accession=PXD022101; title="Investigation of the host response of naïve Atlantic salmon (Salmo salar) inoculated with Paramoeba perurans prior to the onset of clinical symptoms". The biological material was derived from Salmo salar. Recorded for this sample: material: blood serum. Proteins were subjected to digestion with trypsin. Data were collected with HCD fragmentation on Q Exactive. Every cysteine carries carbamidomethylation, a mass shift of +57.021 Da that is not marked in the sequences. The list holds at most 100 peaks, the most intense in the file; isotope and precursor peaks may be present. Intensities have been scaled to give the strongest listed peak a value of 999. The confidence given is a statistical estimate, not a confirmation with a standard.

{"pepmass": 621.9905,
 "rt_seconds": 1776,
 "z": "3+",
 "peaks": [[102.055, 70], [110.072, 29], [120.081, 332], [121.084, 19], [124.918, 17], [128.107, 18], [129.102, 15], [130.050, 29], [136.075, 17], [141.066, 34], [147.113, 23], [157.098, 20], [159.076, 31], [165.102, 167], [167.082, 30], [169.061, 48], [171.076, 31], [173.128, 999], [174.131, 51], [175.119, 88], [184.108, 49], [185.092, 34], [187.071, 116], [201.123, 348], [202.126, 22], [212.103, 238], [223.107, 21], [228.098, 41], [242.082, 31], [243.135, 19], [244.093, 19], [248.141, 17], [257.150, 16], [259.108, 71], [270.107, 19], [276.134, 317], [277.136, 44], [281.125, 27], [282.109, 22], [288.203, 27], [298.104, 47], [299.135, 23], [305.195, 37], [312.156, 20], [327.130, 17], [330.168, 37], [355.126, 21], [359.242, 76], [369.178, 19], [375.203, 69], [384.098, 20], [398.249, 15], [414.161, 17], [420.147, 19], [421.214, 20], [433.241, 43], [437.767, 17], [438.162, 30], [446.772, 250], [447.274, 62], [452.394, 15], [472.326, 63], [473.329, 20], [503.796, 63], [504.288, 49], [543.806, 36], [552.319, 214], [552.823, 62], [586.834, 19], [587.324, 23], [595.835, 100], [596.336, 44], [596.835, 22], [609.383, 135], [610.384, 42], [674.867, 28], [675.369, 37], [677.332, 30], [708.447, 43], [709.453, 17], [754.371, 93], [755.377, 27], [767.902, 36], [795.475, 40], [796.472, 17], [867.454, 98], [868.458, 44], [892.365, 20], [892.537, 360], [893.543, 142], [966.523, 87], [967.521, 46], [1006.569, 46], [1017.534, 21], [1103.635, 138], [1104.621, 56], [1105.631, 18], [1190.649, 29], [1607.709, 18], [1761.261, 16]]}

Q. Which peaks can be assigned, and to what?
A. 175.12 y1 +R; 288.20 y2 +L; 359.24 y3 +A; 472.33 y4 +L; 609.38 y5 +H; 305.20 y5^2+; 708.45 y6 +V; 795.48 y7 +S; 398.25 y7^2+; 892.54 y8 +P; 446.77 y8^2+; 1006.57 y9 +N; 503.80 y9^2+; 1103.64 y10 +P; 552.32 y10^2+; 1190.65 y11 +S; 595.84 y11^2+; 674.87 y13^2+ +GT; 767.90 y15^2+ +GE; 201.12 b2 +SL; 330.17 b3 +E; 437.77 y8-18^2+; 543.81 y10-17^2+; 586.83 y11-18^2+; 587.32 y11-17^2+; 312.16 b3-18; 369.18 b4-18; 173.13 a2; 141.07 GT-18 internal; 157.10 SP-28 internal; 159.08 GT internal; 167.08 SP-18 internal; 169.06 EG-18 internal; 184.11 PN-28 internal; 185.09 SP internal; 187.07 EG internal; 212.10 PN internal; 243.14 LE internal; 244.09 GEG internal; 281.13 SPN-18 internal; 299.14 SPN internal; 102.06 immonium E; 110.07 immonium H; 174.13 a2 isotope; 202.13 b2 isotope; 447.27 y8^2+ isotope; 473.33 y4 isotope; 552.82 y10^2+ isotope; 596.34 y11^2+ isotope; 596.84 y11^2+ 2nd isotope; 610.38 y5 isotope; 675.37 y13^2+ isotope; 709.45 y6 isotope; 796.47 y7 isotope; 893.54 y8 isotope

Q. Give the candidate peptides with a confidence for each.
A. SLEGEGTSPNPSVHLALR
Confidence in the match: 99%
Not ruled out: none close
Likely also present: FQVISYASQAK/2 at m/z 621.33, with 147.11 y1; 276.13 b2; 375.20 b3; 433.24 y4; 754.37 y7; 867.45 y8; 966.52 y9